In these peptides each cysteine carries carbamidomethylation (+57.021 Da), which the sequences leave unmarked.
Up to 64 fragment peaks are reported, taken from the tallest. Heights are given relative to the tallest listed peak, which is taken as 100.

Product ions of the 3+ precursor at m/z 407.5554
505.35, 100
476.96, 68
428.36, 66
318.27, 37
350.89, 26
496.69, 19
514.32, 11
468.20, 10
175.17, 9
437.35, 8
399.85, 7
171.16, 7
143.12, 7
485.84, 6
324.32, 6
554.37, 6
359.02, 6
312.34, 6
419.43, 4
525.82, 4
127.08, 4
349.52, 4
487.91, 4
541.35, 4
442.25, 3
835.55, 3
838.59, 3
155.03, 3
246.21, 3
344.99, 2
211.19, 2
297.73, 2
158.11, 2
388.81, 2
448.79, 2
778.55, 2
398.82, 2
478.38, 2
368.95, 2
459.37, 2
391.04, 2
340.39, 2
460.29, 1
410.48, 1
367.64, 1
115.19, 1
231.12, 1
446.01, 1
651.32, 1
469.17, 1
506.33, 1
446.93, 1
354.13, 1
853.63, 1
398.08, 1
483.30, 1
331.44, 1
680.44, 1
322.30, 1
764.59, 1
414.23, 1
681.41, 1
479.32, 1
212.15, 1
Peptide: LGPGT[Phospho]RLSLAR 0.95
Molecular formula: C49H90N17O17P | Precursor error: +0.4 ppm | Share of listed intensity explained: 64% | Bonds covered: 4 of 10 | Protein: Glial fibrillary acidic protein (GFAP, P14136) | Residues: 31-41 | Precursor neutral mass: 1219.644 Da | Order taken from the database: P3-L9
Fragment assignments:
a2: 143.12
y1-NH3: 158.11
b2: 171.16
y1: 175.17
y2: 246.21
y9+++: 350.89
y7-H3PO4++: 399.85
y8-H3PO4++ or y4-H2O: 428.36
y8-H2O++: 468.20
y9-H3PO4++ or y8++: 476.96
y10-H3PO4++: 505.35
y9++: 525.82
y5-H2O: 541.35
y10++: 554.37

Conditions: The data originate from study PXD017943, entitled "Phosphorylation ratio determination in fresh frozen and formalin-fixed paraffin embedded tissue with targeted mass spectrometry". The sample was prepared from Homo sapiens. The sample: material: formalin-fixed paraffin-embedded brain tissue; clinical group: glioblastoma multiforme. Run on Orbitrap Fusion Lumos. Fragment masses are of low resolution, good to about 0.5 m/z.